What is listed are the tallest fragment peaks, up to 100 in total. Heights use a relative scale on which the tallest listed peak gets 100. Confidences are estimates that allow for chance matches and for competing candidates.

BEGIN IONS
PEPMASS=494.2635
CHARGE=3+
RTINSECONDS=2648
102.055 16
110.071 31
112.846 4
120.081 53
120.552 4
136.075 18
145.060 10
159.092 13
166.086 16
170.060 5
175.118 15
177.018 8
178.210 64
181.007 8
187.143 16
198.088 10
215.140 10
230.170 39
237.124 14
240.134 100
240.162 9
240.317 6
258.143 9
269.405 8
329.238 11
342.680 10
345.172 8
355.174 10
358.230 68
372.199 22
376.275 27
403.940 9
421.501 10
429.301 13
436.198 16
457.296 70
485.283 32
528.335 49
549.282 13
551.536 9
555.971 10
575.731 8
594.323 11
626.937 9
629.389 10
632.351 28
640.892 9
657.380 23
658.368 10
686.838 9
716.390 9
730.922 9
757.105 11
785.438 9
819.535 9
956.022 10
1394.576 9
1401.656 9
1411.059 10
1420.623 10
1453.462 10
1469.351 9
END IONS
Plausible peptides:
* (+229.16)-QVAEQFLNM(+15.99)R [99%]
Mods: a TMT 6/10/11-plex tag on the N-terminus and oxidation on M9
Bonds covered: 8 of 9
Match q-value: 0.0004
Protein match: Cytochrome b-c1 complex subunit 2, mitochondrial (Uqcrc2, Q9DB77)
Residues: 232-241
Precursor neutral mass: 1479.769 Da
Order not fixed by the main ion series: N8-M9
Interpreted peaks: y1+ = 175.118, y3+ = 436.198, y4+ = 549.282, b1+ = 358.230, b2+ = 457.296, b3+ = 528.335, b4+ = 657.380, b5+ = 785.438, y3-CH4SO+ = 372.199, y4-CH4SO+ = 485.283, y5-CH4SO+ = 632.351, a2+ = 429.301, Imm-E = 102.055, Imm-F = 120.081, cleaved tag = 230.170

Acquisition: Sample species: Mus musculus. Experimental condition: run type: fraction series; material: tibialis anterior muscle. Protein digestion was performed with trypsin. The instrument was LTQ Orbitrap Elite, and the fragmentation method was HCD.